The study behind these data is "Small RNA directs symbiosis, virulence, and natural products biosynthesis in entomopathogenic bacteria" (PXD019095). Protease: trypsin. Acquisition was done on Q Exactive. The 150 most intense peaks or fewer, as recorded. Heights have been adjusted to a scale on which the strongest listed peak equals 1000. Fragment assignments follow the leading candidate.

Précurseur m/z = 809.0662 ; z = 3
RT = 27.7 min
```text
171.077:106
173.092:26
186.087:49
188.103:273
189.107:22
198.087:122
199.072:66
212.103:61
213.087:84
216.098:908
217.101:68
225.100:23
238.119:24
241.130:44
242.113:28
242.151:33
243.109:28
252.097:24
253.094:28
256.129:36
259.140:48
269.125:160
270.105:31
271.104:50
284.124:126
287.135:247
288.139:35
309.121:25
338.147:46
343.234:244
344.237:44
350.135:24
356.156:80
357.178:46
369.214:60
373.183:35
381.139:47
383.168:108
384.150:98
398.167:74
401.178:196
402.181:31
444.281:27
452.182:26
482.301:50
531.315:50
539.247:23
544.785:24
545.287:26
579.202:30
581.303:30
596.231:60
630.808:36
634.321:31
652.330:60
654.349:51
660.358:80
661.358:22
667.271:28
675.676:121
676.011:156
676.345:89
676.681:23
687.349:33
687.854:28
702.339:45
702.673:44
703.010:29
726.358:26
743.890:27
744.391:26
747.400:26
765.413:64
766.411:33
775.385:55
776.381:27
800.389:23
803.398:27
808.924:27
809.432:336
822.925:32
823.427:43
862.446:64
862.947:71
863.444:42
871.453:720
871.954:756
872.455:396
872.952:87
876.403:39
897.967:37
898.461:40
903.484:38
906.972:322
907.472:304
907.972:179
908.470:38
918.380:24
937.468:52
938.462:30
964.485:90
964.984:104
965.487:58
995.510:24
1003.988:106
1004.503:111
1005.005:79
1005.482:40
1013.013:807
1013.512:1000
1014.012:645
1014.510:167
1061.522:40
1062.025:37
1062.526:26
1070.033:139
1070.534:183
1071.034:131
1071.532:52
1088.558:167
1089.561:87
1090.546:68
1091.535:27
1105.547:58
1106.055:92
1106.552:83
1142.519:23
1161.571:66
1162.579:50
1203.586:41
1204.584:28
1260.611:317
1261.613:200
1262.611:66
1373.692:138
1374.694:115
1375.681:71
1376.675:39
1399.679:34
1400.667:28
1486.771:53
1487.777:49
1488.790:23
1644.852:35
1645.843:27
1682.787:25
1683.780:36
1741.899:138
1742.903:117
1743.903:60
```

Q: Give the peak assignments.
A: 343.234 (y3+) | 444.281 (y4+) | 531.315 (y5+) | 660.358 (y6+) | 775.385 (y7+) | 903.484 (y8+) | 1088.558 (y10+) | 544.785 (y10++) | 1203.586 (y11+) | 1260.611 (y12+) | 630.808 (y12++) | 1373.692 (y13+) | 687.349 (y13++) | 1486.771 (y14+) | 743.890 (y14++) | 1644.852 (y16+) | 822.925 (y16++) | 1741.899 (y17+) | 871.453 (y17++) | 906.972 (y18++) | 964.485 (y19++) | 1013.013 (y20++) | 1070.033 (y21++) | 1105.547 (y22++) | 216.098 (b2+) | 287.135 (b3+) | 401.178 (b4+) | 862.446 (y17-H2O++) | 897.967 (y18-H2O++) | 1004.503 (y20-NH3++) | 1061.522 (y21-NH3++) | 198.087 (b2-H2O+) | 199.072 (b2-NH3+) | 269.125 (b3-H2O+) | 383.168 (b4-H2O+) | 384.150 (b4-NH3+) | 596.231 (b6-NH3+) | 667.271 (b7-NH3+) | 188.103 (a2+) | 259.140 (a3+) | 373.183 (a4+) | 803.398 (precursor-NH3+++) | 173.092 (TA internal) | 186.087 (AN internal) | 212.103 (NP internal) | 213.087 (PD internal) | 238.119 (PGT-H2O internal) | 256.129 (PGT internal) | 284.124 (PDA internal) | 369.214 (PGTL internal) | 398.167 (ANPD internal) | 482.301 (PGTLI internal) | 539.247 (PDAPGT internal) | 189.107 (a2+ isotope) | 217.101 (b2+ isotope) | 288.139 (b3+ isotope) | 344.237 (y3+ isotope) | 402.181 (b4+ isotope) | 545.287 (y10++ isotope) | 661.358 (y6+ isotope) | 687.854 (y13++ isotope) | 744.391 (y14++ isotope) | 776.381 (y7+ isotope) | 823.427 (y16++ isotope) | 862.947 (y17-H2O++ isotope) | 863.444 (y17-H2O++ 2nd isotope) | 871.954 (y17++ isotope) | 872.455 (y17++ 2nd isotope) | 872.952 (y17++ 3rd isotope) | 898.461 (y18-H2O++ isotope) | 907.472 (y18++ isotope) | 907.972 (y18++ 2nd isotope) | 908.470 (y18++ 3rd isotope) | 964.984 (y19++ isotope) | 965.487 (y19++ 2nd isotope) | 1005.005 (y20-NH3++ isotope) | 1013.512 (y20++ isotope) | 1014.012 (y20++ 2nd isotope) | 1014.510 (y20++ 3rd isotope) | 1062.025 (y21-NH3++ isotope) | 1062.526 (y21-NH3++ 2nd isotope) | 1070.534 (y21++ isotope) | 1071.034 (y21++ 2nd isotope) | 1071.532 (y21++ 3rd isotope) | 1089.561 (y10+ isotope) | 1090.546 (y10+ 2nd isotope) | 1091.535 (y10+ 3rd isotope) | 1106.055 (y22++ isotope) | 1106.552 (y22++ 2nd isotope) | 1204.584 (y11+ isotope) | 1261.613 (y12+ isotope) | 1262.611 (y12+ 2nd isotope) | 1374.694 (y13+ isotope) | 1375.681 (y13+ 2nd isotope) | 1376.675 (y13+ 3rd isotope) | 1487.777 (y14+ isotope) | 1488.790 (y14+ 2nd isotope) | 1645.843 (y16+ isotope) | 1742.903 (y17+ isotope) | 1743.903 (y17+ 2nd isotope)

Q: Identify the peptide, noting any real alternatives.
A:
1. NTANPDAPGTLIGDGQKDESTPVK 0.99

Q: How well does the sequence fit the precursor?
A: m/z (calc) = 809.0662; error = 0.0 ppm.

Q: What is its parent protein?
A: Bifunctional aspartokinase/homoserine dehydrogenase (thrA, A0A6L9JP66), residues 284 to 307.